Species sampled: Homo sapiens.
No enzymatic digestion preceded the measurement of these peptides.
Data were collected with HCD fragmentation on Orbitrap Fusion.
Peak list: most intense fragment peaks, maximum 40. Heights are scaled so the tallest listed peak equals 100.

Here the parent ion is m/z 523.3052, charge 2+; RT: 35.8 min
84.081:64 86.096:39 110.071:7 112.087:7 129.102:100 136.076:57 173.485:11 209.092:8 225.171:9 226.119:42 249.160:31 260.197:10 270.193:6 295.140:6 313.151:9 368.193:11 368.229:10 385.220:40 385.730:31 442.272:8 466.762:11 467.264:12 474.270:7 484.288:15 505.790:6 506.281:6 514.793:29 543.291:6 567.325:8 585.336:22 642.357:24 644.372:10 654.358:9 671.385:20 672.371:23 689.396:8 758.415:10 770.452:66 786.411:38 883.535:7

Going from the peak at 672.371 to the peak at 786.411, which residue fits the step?
Here the gap is 114.040, a match for asparagine (N) with its residue mass of 114.043.

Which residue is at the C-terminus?
Leucine or isoleucine, i.e. L/I.

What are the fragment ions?
260.197	y(2) +KL
270.193	b(2) +RL
385.220	b(3) +D
484.288	b(4) +V
585.336	b(5) +T
672.371	b(6) +S
786.411	b(7) +N
368.193	b(3)-NH3
467.264	b(4)-NH3
567.325	b(5)-H2O
654.358	b(6)-H2O
644.372	a(6)
758.415	a(7)
514.793	p-NH3++
84.081	immonium K-NH3
86.096	immonium L/I
112.087	immonium R-NH3

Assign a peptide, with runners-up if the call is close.
RLDVTSNKL
Assignment confidence: 99%

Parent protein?
Leucine-rich repeat and fibronectin type-III domain-containing protein 5 (LRFN5, Q96NI6), residues 199 to 207.